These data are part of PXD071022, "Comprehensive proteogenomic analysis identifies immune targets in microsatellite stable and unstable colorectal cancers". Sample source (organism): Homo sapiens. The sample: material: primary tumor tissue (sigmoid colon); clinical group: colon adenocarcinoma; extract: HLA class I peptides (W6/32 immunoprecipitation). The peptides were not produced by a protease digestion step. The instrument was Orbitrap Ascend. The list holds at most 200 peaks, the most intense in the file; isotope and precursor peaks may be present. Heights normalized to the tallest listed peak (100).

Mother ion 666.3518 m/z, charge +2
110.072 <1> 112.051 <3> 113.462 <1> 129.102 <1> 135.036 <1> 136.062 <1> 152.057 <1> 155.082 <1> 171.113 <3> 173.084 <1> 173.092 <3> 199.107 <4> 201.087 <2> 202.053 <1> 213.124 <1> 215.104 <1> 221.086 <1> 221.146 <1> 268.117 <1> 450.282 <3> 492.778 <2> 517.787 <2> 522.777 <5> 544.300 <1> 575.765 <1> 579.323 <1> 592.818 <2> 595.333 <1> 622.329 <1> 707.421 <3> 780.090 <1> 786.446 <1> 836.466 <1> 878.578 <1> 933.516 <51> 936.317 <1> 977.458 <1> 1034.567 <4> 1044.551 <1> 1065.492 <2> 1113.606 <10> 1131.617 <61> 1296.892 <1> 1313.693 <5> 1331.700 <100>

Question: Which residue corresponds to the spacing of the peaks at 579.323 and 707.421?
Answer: The gap amounts to 128.098; the matching residue is lysine (K) at residue mass 128.095.

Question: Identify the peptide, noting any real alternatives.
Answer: AEPTPEKEKRF
Chance of being right: 99%
Alternatives: n/a

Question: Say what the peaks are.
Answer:
internal-PT-28: 171.113
a(2): 173.092
internal-PT: 199.107
b(2): 201.087
y(3): 450.282
y(8)^2: 517.787
y(4): 579.323
y(5): 707.421
y(6): 836.466
y(7): 933.516
y(8): 1034.567
y(9)-18: 1113.606
y(9): 1131.617
p: 1331.700